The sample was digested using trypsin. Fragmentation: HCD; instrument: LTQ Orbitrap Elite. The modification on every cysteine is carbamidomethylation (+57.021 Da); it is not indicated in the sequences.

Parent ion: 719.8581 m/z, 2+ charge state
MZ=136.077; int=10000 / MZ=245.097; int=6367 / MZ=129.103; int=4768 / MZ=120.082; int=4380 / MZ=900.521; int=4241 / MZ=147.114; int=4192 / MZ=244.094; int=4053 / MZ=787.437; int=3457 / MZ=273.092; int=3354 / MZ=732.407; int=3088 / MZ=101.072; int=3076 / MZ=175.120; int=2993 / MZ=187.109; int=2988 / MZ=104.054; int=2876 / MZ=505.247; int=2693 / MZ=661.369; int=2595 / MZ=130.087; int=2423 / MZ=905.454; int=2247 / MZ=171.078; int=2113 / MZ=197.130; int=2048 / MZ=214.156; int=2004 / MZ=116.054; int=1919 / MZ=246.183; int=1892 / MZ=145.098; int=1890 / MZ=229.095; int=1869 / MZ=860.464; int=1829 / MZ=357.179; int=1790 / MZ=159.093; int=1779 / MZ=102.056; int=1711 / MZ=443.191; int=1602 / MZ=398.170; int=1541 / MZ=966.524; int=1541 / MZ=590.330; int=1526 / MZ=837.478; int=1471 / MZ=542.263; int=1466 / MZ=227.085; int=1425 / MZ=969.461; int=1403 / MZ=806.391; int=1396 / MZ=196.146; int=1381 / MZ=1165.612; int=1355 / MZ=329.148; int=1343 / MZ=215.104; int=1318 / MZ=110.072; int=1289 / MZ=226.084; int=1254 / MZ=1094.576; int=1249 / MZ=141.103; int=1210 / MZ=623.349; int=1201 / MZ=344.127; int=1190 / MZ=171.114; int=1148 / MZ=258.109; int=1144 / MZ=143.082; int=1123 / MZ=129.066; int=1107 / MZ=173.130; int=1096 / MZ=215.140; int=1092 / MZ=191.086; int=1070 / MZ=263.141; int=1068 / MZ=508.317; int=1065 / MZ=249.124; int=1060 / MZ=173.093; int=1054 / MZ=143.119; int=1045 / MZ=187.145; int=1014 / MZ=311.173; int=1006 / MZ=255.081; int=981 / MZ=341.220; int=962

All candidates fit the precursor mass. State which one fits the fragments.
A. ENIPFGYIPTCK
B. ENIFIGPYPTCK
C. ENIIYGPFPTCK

C
Tally of matched b and y ions: 4 for A, 4 for B and 6 for C.

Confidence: firm
Fragment assignments: 147.114 (y(1) +K) | 505.247 (y(4) +PTC) | 806.391 (y(7) +GPF) | 969.461 (y(8) +Y) | 244.094 (b(2) +EN) | 357.179 (b(3) +I) | 129.103 (y(1)-H2O) | 130.087 (y(1)-NH3) | 226.084 (b(2)-H2O) | 102.056 (a(1)) | 341.220 (int NII) | 120.082 (immonium F) | 136.077 (immonium Y)